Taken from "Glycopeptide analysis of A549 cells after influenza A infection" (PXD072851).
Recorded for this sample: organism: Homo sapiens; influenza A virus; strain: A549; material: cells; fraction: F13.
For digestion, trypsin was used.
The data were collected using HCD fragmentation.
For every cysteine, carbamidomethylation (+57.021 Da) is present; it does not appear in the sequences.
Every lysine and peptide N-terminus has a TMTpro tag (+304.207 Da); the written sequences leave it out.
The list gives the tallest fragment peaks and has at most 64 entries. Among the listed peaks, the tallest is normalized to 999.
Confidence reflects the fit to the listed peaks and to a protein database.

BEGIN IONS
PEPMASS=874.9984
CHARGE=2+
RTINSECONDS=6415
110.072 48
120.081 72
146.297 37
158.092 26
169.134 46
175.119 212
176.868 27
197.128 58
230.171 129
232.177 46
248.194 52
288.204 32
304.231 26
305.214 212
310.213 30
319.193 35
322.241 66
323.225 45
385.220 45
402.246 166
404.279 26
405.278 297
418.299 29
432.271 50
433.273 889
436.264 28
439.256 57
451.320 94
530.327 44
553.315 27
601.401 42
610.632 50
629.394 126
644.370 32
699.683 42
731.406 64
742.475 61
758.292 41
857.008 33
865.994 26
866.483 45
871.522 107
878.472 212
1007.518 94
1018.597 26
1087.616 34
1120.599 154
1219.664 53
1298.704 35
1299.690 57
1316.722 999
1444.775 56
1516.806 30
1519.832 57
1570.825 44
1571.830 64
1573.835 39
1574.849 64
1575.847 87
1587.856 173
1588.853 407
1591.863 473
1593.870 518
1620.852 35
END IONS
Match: QPVLEFSLENLR
Posterior probability: 99%
Elemental formula: C73[13C]7H130N18[15N]2O23
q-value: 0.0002
Protein: KAT8 regulatory NSL complex subunit 1 (KANSL1, Q7Z3B3)
Measured neutral mass: 1747.982 Da
Order not fixed by the main ion series: L8-E9
Fragment matches: 175.119 is y1, 288.204 is y2, 402.246 is y3, 644.370 is y5, 731.406 is y6, 878.472 is y7, 1007.518 is y8, 1120.599 is y9, 1219.664 is y10, 1316.722 is y11, 433.273 is b1, 530.327 is b2, 629.394 is b3, 742.475 is b4, 871.522 is b5, 1018.597 is b6, 158.092 is y1-NH3, 385.220 is y3-NH3, 1298.704 is y11-H2O, 1299.690 is y11-NH3, 1087.616 is b7-H2O, 1444.775 is b10-NH3, 405.278 is a1, 601.401 is a3, 865.994 is prec-H2O++, 866.483 is prec-NH3++, 169.134 is int(PV-CO), 197.128 is int(PV), 310.213 is int(PVL), 439.256 is int(PVLE), 120.081 is imm. F, 305.214 is intact tag